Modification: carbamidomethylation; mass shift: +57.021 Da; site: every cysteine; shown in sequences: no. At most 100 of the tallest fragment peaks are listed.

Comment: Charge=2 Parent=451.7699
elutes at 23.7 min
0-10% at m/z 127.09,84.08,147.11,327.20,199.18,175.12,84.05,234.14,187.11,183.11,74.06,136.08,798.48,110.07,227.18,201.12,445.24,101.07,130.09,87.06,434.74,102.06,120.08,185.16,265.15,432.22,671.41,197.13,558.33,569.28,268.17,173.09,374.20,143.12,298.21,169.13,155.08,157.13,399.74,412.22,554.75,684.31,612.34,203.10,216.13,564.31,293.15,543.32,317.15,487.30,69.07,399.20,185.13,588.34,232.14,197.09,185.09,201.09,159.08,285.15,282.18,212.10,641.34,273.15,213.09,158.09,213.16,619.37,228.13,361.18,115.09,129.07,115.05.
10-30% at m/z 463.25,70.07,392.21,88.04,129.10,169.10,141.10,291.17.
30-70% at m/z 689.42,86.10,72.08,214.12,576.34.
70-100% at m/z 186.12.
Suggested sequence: NVIIATGSK
Probability correct: 0.99
Elemental formula: C39H71N11O13
Monoisotopic mass: 901.5233 Da
Matched intensity: 71%
Cleavages seen: 7 of 8
Ion assignments: a2 = 186.12; y7 = 689.42; immonium L/I = 86.10; immonium V = 72.08; b2 = 214.12; y6 = 576.34; y5 = 463.25; y4 = 392.21; y1-H2O = 129.10; y3 = 291.17; immonium K-NH3 = 84.08; y1 = 147.11; b3 = 327.20; int. II-CO = 199.18; y2 = 234.14; immonium T = 74.06; int. II = 227.18; y5-H2O = 445.24; y1-NH3 = 130.09; a1 = 87.06; int. VI-CO = 185.16; y7-H2O = 671.41; y6-H2O = 558.33; int. AT = 173.09; y4-H2O = 374.20; int. IIA = 298.21; int. AT-H2O = 155.08; int. IA-CO = 157.13; y2-H2O = 216.13; int. ATGS = 317.15; int. IA = 185.13; b2-NH3 = 197.09; int. TG = 159.08; y3-H2O = 273.15; int. VI = 213.16

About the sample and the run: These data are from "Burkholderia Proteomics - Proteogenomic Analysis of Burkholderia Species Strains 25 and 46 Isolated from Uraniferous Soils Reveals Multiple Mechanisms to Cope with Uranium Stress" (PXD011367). Sampled organism(s): Burkholderia sp. H5.7(2011). Conditions of this sample: strain: SRS-46; genome: SAMN08567954; material: cells; treatment: untreated (no uranium); dose: 0 µM uranium; time: 1 day; medium: 4 M medium with 0.04% yeast extract. Digestion: trypsin. MS used: Q Exactive.